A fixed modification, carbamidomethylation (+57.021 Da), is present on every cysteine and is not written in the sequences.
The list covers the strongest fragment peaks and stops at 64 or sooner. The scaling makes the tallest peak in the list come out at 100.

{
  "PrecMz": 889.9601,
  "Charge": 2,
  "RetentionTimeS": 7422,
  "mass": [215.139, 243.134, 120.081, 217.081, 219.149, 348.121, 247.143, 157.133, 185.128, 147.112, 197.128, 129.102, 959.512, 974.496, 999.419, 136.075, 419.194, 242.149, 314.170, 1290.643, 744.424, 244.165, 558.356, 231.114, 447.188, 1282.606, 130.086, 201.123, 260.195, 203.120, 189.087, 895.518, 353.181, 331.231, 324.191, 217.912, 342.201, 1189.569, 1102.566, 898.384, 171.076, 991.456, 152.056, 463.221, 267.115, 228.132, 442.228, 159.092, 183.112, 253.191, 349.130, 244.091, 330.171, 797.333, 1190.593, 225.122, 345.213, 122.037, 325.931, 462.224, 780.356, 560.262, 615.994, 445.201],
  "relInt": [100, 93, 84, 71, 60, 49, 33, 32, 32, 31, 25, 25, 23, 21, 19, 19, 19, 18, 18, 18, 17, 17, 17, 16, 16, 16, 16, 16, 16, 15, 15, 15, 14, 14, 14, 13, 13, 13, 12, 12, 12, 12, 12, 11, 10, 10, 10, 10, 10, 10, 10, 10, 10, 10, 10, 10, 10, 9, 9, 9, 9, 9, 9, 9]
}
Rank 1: EIVFTSGATEADNLALK - 0.99
Formula: C78H127N19O28; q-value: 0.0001; Order not fixed by the main ion series: E1-I2, T5-S6, G7-A8, T9-E10, A11-D12, N13-L14
Fragment annotation:
147.112  y1
260.195  y2
331.231  y3
558.356  y5
744.424  y7
974.496  y9
1102.566  y11
1290.643  y13
243.134  b2
342.201  b3
129.102  y1-H2O
130.086  y1-NH3
225.122  b2-H2O
324.191  b3-H2O
215.139  a2
120.081  imm. F

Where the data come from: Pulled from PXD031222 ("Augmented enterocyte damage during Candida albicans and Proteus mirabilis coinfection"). Species listed for the study: Candida albicans and Proteus mirabilis HI4320. Enzyme: trypsin. MS instrument: Q Exactive HF.